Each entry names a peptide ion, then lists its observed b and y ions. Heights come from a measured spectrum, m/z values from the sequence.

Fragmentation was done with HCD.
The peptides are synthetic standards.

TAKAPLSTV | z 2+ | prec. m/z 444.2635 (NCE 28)
118.086	599	y1
173.092	352	b2
219.134	999	y2
235.142	70	b5^2+
291.684	57	b6^2+
301.187	116	b3
306.166	91	y3
335.200	49	b7^2+
372.224	433	b4
385.724	34	b8^2+
469.277	150	b5
516.303	202	y5
582.361	700	b6
587.340	78	y6
669.393	578	b7
715.435	410	y7
770.441	292	b8
786.472	95	y8

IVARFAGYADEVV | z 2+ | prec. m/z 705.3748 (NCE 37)
118.086	65	y1
213.160	134	b2
217.155	171	y2
284.197	16	b3
439.748	20	b8^2+
440.298	81	b4
532.780	24	b10^2+
587.366	34	b5
658.404	113	b6
715.425	205	b7
878.488	256	b8
949.525	154	b9
1064.552	999	b10
1193.595	498	b11
1197.590	26	y11
1292.663	14	b12

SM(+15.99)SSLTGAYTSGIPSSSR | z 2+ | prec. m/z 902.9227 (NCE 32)
175.119	51	y1
235.075	210	b2
262.151	32	y2
322.107	83	b3
349.183	39	y3
409.139	83	b4
436.215	32	y4
522.223	30	b5
533.268	999	y5
623.271	22	b6
646.352	38	y6
680.292	16	b7
703.373	136	y7
790.405	191	y8
891.453	308	y9
914.392	15	b9
1054.516	400	y10
1125.553	151	y11
1182.575	561	y12
1272.578	12	b13
1283.623	545	y13
1396.707	104	y14
1483.739	78	y15
1570.771	71	y16

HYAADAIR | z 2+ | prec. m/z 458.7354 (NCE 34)
175.119	235	y1
288.203	14	y2
301.130	457	b2
359.240	381	y3
372.167	29	b3
474.267	44	y4
545.304	165	y5
558.231	45	b5
616.341	999	y6
629.268	48	b6
742.352	16	b7
779.405	905	y7

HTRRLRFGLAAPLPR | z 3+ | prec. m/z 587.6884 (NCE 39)
175.119	999	y1
239.114	58	b2
241.658	41	y4^2+
272.172	230	y2
276.162	29	b4^2+
410.754	29	b6^2+
482.309	276	y4
512.799	30	b8^2+
549.333	40	y10^2+
553.346	183	y5
569.341	41	b9^2+
604.860	69	b10^2+
605.875	76	y11^2+
624.383	216	y6
640.378	206	b11^2+
688.905	76	b12^2+
737.467	117	y7
745.447	81	b13^2+
794.488	143	y8
941.557	124	y9

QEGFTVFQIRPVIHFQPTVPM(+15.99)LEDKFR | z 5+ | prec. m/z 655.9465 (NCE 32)
175.119	136	y1
225.645	77	y3^2+
258.108	151	b2
283.158	57	y4^2+
315.130	44	b3
322.187	96	y2
347.680	41	y5^2+
404.222	88	y6^2+
450.282	210	y3
477.739	59	y7^2+
526.266	999	y8^2+
565.309	338	y4
575.800	78	y9^2+
587.631	53	y14^3+
600.658	78	b15^3+
626.324	50	y10^2+
643.344	145	b16^3+
652.343	584	b11^2+
674.850	522	y11^2+
694.352	401	y5
780.428	26	y19^3+
807.436	310	y6
812.414	53	y13^2+
823.763	43	b21^3+
872.137	107	y21^3+
900.483	34	b15^2+
938.842	30	y23^3+
954.471	68	y7
1051.524	283	y8
1348.693	51	y11

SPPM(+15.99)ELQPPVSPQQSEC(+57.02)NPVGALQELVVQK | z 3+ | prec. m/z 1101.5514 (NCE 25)
147.113	48	y1
275.171	88	y2
374.240	267	y3
473.308	106	y4
558.223	47	b5
586.392	66	y5
640.882	149	y12^2+
671.307	86	b6
697.904	32	y13^2+
715.435	52	y6
799.365	999	b7
843.493	84	y7
896.418	51	b8
949.986	50	y17^2+
956.578	89	y8
1027.615	78	y9
1062.541	258	y19^2+
1084.636	261	y10
1092.539	445	b10
1106.057	301	y20^2+
1179.571	185	b11
1183.704	25	y11
1204.118	20	y22^2+
1252.644	970	y23^2+
1280.757	259	y12
1316.674	34	y24^2+
1394.800	52	y13
1404.683	47	b13
1532.741	34	b14
1554.831	37	y14
1770.906	29	y16

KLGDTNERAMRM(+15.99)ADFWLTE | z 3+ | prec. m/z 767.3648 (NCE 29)
148.060	769	y1
242.186	150	b2
249.108	999	y2
362.192	76	y3
414.235	77	b4
629.325	225	b6
636.828	128	b11^2+
710.345	80	b12^2+
758.368	480	b7
771.863	170	y12^2+
803.377	456	b14^2+
876.911	295	b15^2+
943.930	149	y15^2+
969.951	667	b16^2+
1026.493	696	b17^2+
1029.954	537	y17^2+
1086.496	464	y18^2+